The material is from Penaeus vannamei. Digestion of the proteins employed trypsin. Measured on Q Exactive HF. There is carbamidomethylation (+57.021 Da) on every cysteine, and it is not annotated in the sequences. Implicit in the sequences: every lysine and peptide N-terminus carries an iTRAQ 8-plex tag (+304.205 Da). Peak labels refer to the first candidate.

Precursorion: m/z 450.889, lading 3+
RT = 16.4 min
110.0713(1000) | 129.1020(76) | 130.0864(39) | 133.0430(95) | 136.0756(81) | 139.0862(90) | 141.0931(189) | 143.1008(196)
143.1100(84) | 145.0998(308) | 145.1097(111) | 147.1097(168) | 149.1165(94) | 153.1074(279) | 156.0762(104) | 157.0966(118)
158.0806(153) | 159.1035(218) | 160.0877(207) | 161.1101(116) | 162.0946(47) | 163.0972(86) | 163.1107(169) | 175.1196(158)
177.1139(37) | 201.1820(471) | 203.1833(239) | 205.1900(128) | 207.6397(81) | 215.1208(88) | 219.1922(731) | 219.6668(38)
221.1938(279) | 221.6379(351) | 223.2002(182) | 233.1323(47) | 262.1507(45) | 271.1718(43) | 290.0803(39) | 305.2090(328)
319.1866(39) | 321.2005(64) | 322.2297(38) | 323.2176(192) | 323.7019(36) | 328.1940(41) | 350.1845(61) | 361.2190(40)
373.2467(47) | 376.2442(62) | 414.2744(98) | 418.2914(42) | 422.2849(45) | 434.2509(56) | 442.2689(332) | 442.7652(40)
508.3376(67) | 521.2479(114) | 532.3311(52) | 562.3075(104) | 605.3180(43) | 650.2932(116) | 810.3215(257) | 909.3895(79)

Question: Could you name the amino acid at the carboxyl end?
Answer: The residue is arginine (R).

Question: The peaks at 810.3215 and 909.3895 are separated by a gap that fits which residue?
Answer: Gap: 99.0680 | Match: valine (V) | Residue mass: 99.0684

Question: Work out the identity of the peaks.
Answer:
- 175.1196: y1 +R
- 262.1507: y2 +S
- 361.2190: y3 +V
- 521.2479: y4 +C
- 650.2932: y5 +E
- 810.3215: y6 +C
- 909.3895: y7 +V
- 442.2689: b1 +H
- 221.6379: b1^2
- 271.1718: b2^2 +V
- 414.2744: a1
- 110.0713: imm H
- 133.0430: imm C(cam)

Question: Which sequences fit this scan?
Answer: {"HVCECVSR": "very strong"}

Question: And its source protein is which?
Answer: Phosphotransferase (C7M84_004517, A0A423TKA2), residues 358 to 365.

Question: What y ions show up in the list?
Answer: y1, y2, y3, y4, y5, y6 and y7.

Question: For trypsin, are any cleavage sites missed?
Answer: The peptide contains none.